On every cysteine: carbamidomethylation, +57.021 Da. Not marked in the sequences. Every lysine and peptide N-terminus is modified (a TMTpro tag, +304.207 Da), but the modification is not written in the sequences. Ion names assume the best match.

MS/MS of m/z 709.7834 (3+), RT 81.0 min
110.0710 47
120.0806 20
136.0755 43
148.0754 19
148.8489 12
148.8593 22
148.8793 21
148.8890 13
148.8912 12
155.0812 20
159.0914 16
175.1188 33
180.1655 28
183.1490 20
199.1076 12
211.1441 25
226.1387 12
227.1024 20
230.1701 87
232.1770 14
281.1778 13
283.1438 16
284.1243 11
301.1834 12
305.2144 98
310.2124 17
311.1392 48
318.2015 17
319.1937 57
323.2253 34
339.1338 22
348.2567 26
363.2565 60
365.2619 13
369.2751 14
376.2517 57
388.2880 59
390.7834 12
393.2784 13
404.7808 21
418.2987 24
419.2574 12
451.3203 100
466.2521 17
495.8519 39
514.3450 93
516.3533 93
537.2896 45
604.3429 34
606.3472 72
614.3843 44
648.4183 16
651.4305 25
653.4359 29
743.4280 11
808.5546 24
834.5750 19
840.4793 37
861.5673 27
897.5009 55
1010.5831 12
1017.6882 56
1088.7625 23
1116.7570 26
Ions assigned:
| m/z | ion |
|---|---|
| 451.3203 | y1 |
| 614.3843 | y2 |
| 743.4280 | y3 |
| 840.4793 | y4 |
| 897.5009 | y5 |
| 1010.5831 | y6 |
| 376.2517 | b1 |
| 808.5546 | b2 |
| 404.7808 | b2 2+ |
| 348.2567 | a1 |
| 284.1243 | int GPE |
| 310.2124 | int PLV |
| 136.0755 | Y immonium |
| 305.2144 | tag ion |
Plausible peptides:
1) AKPLVLGPEYK (99%)
Precursor error: -0.1 ppm | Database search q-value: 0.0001 | Source protein: N-acetylgalactosaminyltransferase 7 (Galnt7, Q80VA0) | Position in protein: 153-163 | Taxon: Mus musculus | Neutral mass: 2126.328 Da | Order taken from the database: P3-V5

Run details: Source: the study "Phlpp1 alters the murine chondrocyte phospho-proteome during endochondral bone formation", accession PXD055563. The sample was sourced from Mus musculus. Sample conditions: material: chondrocytes; extract: total protein (unenriched); fraction: 08. The protease here was trypsin. Instrument of acquisition: Orbitrap Fusion Lumos.